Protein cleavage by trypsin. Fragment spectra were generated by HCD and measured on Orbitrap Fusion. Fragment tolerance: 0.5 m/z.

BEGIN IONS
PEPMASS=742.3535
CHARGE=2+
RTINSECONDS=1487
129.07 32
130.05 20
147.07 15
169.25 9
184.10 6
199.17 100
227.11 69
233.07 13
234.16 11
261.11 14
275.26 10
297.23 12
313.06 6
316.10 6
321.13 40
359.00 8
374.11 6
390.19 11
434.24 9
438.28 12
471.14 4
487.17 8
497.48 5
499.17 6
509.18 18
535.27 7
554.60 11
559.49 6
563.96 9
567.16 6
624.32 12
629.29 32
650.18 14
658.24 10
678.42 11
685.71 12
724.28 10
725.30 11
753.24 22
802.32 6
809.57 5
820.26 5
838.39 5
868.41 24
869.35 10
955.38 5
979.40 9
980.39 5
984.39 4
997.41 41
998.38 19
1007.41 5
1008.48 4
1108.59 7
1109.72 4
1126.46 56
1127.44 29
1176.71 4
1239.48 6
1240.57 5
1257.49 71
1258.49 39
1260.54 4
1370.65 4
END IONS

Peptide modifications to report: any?
None.

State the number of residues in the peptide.
Number of residues: 12.

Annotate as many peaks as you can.
* 147.07 = y1
* 275.26 = y2
* 438.28 = y3
* 509.18 = y4
* 624.32 = y5
* 753.24 = y6
* 868.41 = y7
* 997.41 = y8
* 499.17 = y8 2+
* 1126.46 = y9
* 563.96 = y9 2+
* 1257.49 = y10
* 629.29 = y10 2+
* 1370.65 = y11
* 685.71 = y11 2+
* 227.11 = b2
* 487.17 = b4
* 129.07 = y1-H2O
* 979.40 = y8-H2O
* 1108.59 = y9-H2O
* 1239.48 = y10-H2O
* 199.17 = a2
* 869.35 = y7 13C
* 998.38 = y8 13C
* 1109.72 = y9-H2O 13C
* 1127.44 = y9 13C
* 1258.49 = y10 13C

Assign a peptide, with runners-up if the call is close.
{"LLMEEDEDAYKK": 0.99}

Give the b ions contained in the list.
b2 and b4.

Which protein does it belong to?
Large ribosomal subunit protein uL18A (rpl5-a, P15125), residues 210 to 221 (other genes whose proteins hold it: 3).

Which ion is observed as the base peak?
m/z 199.17 is assigned as a2, that is, the first 2 residues (LL), charge 1+, minus CO.

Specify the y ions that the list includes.
y1, y2, y3, y4, y5, y6, y7, y8, y9, y10 and y11.